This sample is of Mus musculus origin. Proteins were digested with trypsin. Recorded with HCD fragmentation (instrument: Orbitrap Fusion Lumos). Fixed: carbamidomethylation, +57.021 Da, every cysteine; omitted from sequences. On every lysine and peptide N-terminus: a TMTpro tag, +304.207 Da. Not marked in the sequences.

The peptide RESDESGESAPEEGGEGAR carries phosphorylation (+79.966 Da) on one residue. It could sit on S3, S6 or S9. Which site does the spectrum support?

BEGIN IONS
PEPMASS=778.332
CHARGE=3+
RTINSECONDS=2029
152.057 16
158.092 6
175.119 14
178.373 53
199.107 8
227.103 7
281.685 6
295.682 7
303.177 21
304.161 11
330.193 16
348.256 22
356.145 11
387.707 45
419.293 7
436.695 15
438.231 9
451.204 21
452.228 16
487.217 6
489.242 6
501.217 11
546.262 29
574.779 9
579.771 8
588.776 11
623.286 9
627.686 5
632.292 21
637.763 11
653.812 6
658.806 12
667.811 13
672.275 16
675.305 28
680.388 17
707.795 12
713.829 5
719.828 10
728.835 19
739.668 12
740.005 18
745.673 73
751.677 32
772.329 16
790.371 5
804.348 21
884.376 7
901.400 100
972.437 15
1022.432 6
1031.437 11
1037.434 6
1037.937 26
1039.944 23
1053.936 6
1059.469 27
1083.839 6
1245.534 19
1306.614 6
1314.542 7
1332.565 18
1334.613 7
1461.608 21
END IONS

RES[Phospho]DESGESAPEEGGEGAR, modified at S3. Take b4^2 at 436.695, y14 at 1332.565 and y15 at 1461.608: this evidence fits S3 and not S6. y11 at 1059.469, y13 at 1245.534 and y15 at 1461.608 will fit S3 but will not fit S9.

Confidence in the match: 99%
Fragment matches: y1 +R = 175.119, y3 +GA = 303.177, y5 +GE = 489.242, y6 +G = 546.262, y7 +E = 675.305, y8 +E = 804.348, y9 +P = 901.400, y9^2 = 451.204, y10 +A = 972.437, y11 +S = 1059.469, y13 +GE = 1245.534, y14 +S = 1332.565, y15 +E = 1461.608, b2^2 +RE = 295.682, b4^2 +S[Phospho]D = 436.695, b5^2 +E = 501.217, b8^2 +SGE = 637.763, y1-NH3 = 158.092, y9-NH3 = 884.376, b3-H3PO4^2 = 330.193, b4-H3PO4^2 = 387.707, b5-H3PO4^2 = 452.228, b8-H3PO4^2 = 588.776, b9-H3PO4^2 = 632.292, b9-H2O^2 = 672.275, b10-H3PO4 = 1334.613, b10-H3PO4^2 = 667.811, b10-H2O^2 = 707.795, prec-H3PO4^3 = 745.673, prec-H2O^3 = 772.329, int(PE-CO) = 199.107, int(PE) = 227.103, int(PEE) = 356.145